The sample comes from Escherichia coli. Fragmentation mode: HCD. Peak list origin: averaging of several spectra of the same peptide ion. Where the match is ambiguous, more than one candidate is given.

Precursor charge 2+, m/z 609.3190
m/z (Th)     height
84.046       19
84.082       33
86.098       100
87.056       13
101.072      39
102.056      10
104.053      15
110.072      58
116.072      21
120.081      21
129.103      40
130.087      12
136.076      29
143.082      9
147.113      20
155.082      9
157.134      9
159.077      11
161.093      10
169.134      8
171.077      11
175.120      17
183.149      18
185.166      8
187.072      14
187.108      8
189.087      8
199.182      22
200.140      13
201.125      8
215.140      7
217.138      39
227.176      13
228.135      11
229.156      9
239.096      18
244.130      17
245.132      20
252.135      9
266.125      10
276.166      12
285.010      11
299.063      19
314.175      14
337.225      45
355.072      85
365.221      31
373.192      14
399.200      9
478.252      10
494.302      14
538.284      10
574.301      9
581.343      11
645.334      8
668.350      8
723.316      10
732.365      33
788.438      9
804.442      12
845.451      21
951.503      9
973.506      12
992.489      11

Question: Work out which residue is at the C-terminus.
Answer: Arginine, R.

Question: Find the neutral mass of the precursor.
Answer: M = (m/z − 1.00728) × 2 = 1216.623 Da.

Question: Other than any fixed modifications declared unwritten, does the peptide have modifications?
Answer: No reportable modification.

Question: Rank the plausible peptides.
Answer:
  MLQLSAEQAAR	0.99

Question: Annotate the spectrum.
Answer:
86.098  imm L/I
217.138  a2
101.072  imm Q
732.365  y7
845.451  y8
245.132  b2
84.046  imm E-18
175.120  y1
104.053  imm M
373.192  b3
973.506  y9
478.252  y9-18^2
102.056  imm E
574.301  y5
645.334  y6

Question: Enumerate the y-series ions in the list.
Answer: y1, y5, y6, y7, y8 and y9.

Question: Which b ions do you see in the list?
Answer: b2 and b3.